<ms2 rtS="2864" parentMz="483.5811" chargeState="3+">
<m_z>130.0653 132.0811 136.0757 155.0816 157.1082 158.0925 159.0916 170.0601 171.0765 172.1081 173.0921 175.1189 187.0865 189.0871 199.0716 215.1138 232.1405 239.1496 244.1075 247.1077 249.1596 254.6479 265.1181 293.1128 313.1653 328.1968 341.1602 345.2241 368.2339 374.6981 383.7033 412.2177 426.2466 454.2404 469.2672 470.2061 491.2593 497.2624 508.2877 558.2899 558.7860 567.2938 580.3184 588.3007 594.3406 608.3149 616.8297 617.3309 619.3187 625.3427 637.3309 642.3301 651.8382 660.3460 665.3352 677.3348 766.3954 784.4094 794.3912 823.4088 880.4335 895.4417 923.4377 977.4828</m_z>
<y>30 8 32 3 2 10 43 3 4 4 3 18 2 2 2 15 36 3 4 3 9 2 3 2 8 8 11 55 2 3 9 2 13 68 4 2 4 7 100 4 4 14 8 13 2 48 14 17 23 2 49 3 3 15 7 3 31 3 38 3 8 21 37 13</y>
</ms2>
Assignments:
175.1189	y(1)
232.1405	y(2)
345.2241	y(3)
508.2877	y(4)
254.6479	y(4)^2
637.3309	y(5)
823.4088	y(6)
880.4335	y(7)
977.4828	y(8)
567.2938	y(9)^2
616.8297	y(10)^2
660.3460	y(11)^2
157.1082	y(1)-18
158.0925	y(1)-17
215.1138	y(2)-17
328.1968	y(3)-17
491.2593	y(4)-17
619.3187	y(5)-18
558.2899	y(9)-18^2
558.7860	y(9)-17^2
651.8382	y(11)-17^2
199.0716	b(2)-18
454.2404	b(4)-18
608.3149	b(6)-18
794.3912	b(7)-18
923.4377	b(8)-18
189.0871	a(2)
155.0816	internal-PG
244.1075	internal-GW
265.1181	internal-EY-28
293.1128	internal-EY
341.1602	internal-PGW
470.2061	internal-PGWE
497.2624	internal-RPGW
136.0757	Y immonium
159.0916	W immonium
617.3309	y(10)^2 iso1
Call: ESVRPGWEYLGR (prob. 0.99)
Theoretical neutral mass: 1447.7208 Da | Precursor error: +0.5 ppm | Matched intensity: 78% | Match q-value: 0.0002 | Protein match: Protein-cysteine N-palmitoyltransferase HHAT-like protein (Hhatl, Q9D1G3) | Species: Mus musculus | Precursor neutral mass: 1447.721 Da | Stretches of unproven order: none

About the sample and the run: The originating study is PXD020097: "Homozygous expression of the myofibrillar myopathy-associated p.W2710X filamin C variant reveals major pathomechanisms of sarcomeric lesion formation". Derived from Mus musculus. Conditions of this sample: material: soleus muscle fiber sarcoplasm, laser-microdissected; extract: tryptic digest. The proteins had been digested by trypsin. Instrument for these spectra: Q Exactive.